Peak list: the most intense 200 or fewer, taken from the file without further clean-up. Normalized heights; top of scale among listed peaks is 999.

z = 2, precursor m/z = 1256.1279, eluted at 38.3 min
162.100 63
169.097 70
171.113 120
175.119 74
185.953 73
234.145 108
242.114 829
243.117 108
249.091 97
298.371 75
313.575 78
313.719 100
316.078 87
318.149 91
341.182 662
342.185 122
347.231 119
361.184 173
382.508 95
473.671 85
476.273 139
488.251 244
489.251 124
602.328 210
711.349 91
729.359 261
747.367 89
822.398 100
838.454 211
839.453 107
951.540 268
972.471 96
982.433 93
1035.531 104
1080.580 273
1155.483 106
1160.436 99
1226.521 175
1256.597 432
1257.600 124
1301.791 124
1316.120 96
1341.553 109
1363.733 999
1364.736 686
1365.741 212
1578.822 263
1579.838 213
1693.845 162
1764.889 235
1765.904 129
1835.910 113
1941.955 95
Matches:
1. (+26)-SQVFSTAADSQPSVEIHVLQGER, 0.85
2. none of these, 0.15
PTMs: an acetaldehyde adduct on the N-terminus | Mass error: +0.4 ppm | Bond coverage: 14 of 22 | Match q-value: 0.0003 | Taxon: Flavobacterium johnsoniae | Measured neutral mass: 2510.241 Da | Order not fixed by the main ion series: S1-Q2, S5-T6, S10-Q11, P12-V14, H17-V18, L19-Q20, G21-E22
Assigned peaks:
175.119,y1
361.184,y3
602.328,y5
838.454,y7
951.540,y8
1080.580,y9
1363.733,y12
1578.822,y14
1693.845,y15
1764.889,y16
1835.910,y17
242.114,b2
341.182,b3
488.251,b4
747.367,b7
729.359,b7-H2O
243.117,b2 13C
342.185,b3 13C
489.251,b4 13C
839.453,y7 13C
1364.736,y12 13C
1365.741,y12 13C2
1579.838,y14 13C
1765.904,y16 13C

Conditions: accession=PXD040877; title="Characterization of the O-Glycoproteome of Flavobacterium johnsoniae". The material is from Flavobacterium johnsoniae UW101. Recorded for this sample: strain: UW101; extract: SDS-PAGE gel bands, trypsin digest. Digestion of the proteins employed trypsin. The measurements were made on Orbitrap Fusion Lumos.